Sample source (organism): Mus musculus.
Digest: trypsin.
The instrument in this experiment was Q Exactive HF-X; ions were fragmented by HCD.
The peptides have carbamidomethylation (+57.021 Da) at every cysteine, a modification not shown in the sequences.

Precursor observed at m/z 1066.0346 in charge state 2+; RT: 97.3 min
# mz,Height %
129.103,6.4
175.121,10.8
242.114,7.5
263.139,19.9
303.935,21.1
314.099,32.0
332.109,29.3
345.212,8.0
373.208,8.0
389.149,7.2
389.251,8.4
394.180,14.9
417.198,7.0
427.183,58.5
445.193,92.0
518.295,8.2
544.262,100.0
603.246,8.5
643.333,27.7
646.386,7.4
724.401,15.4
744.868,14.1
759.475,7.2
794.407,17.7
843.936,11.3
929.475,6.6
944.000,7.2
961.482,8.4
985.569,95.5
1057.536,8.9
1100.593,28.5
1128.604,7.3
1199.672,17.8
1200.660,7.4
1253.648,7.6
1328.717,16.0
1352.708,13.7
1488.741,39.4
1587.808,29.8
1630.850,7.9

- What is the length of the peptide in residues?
  The peptide is 18 residues long.

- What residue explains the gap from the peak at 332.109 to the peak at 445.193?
  The gap equals 113.084 and corresponds to leucine or isoleucine (L/I), which has a residue mass of 113.084.

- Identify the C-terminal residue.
  Arginine, written R.

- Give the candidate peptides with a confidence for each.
  (+42.01)-SDSLVVCEVDPELKETLR
Reliability: 99%

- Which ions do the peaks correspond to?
  y1	175.121
b3-H2O	314.099
b3	332.109
internal VCE	389.149
y3	389.251
a4	417.198
b4-H2O	427.183
b4	445.193
y4	518.295
b5	544.262
b6	643.333
y5	646.386
y12 2+	744.868
y6	759.475
y13 2+	794.407
y14 2+	843.936
y16 2+	944.000
y8	985.569
y9	1100.593
y10	1199.672
y11	1328.717
y12	1488.741
y13	1587.808

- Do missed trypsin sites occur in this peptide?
  1 (after K14).

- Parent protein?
  Glia maturation factor gamma (Gmfg, Q9ERL7), residues 2 to 19.

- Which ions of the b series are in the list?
  b3, b4, b5 and b6.

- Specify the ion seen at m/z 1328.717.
  The peak at m/z 1328.717 is the ion y11, which here means the last 11 residues (EVDPELKETLR), charge 1+.